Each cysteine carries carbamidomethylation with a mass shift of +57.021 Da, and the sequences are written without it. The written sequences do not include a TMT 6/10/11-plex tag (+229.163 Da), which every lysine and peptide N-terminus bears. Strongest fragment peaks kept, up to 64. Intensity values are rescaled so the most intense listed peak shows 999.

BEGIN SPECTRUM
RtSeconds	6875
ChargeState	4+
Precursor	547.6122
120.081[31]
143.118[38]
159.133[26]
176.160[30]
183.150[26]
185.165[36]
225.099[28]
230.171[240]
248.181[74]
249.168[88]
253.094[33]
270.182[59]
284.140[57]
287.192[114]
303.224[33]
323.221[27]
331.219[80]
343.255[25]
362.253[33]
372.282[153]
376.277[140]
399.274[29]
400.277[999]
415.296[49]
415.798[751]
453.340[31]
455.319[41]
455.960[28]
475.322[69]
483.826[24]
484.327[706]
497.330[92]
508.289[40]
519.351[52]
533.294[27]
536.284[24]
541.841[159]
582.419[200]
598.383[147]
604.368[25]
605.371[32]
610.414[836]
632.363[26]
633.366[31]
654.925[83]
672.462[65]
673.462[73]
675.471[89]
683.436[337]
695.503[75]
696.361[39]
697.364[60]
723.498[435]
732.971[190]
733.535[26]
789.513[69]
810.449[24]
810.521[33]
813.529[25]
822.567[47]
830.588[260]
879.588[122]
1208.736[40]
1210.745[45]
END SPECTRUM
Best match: GIPILVGLLDHPKK 0.99
Mods: only the fixed ones; Molecular formula: C95[13C]12H182N21[15N]3O23; Monoisotopic mass: 2186.4123 Da; Mass error: +3.4 ppm; Cleavages seen: 13 of 13; Precursor neutral mass: 2186.420 Da; Residues the ladder does not order: none
Ion assignments:
225.099  internal-DH-CO
230.171  intact tag
253.094  internal-DH
270.182  internal-LVG
287.192  b1
323.221  y4 3+
372.282  a2
376.277  y1
400.277  b2
415.798  y3 2+
455.319  internal-PK
455.960  y8 3+
484.327  y4 2+
497.330  b3
541.841  y5 2+
582.419  a4
598.383  y6 2+
610.414  b4
654.925  y7 2+
683.436  y8 2+
695.503  a5
723.498  b5
732.971  y9 2+
733.535  y2
789.513  y10 2+
822.567  b6
830.588  y3
879.588  b7

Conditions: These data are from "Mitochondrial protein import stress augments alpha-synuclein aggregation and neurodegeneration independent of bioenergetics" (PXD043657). Sample organism: Mus musculus. Protease used: trypsin. The measurements were made on Orbitrap Fusion Lumos.